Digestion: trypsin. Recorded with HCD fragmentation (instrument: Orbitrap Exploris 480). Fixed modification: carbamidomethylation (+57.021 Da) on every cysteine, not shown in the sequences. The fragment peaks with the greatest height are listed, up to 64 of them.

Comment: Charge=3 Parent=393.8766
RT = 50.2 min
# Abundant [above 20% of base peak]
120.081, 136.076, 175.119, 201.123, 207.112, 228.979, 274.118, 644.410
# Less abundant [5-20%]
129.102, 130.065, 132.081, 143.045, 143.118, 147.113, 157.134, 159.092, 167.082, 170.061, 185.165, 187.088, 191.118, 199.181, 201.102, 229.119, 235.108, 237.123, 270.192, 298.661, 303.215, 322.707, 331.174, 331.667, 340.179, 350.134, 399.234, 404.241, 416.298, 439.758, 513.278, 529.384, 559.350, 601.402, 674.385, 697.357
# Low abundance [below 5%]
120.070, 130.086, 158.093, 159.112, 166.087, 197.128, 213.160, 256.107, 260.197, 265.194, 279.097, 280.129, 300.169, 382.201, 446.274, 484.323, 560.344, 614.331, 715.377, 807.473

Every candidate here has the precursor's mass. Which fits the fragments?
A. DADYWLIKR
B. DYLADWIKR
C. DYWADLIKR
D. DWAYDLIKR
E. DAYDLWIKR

Answer: D, DWAYDLIKR. The b and y ion matches total 6 for A, 4 for B, 8 for C, 10 for D and 4 for E.

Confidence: secure, 99%
Marked peaks: 136.08: imm. Y, 158.09: y1-17, 159.09: imm. W, 175.12: y1, 265.19: y4^2, 274.12: a2, 303.22: y2, 322.71: y5^2, 350.13: internal AYD, 404.24: y6^2, 416.30: y3, 439.76: y7^2, 529.38: y4, 644.41: y5, 807.47: y6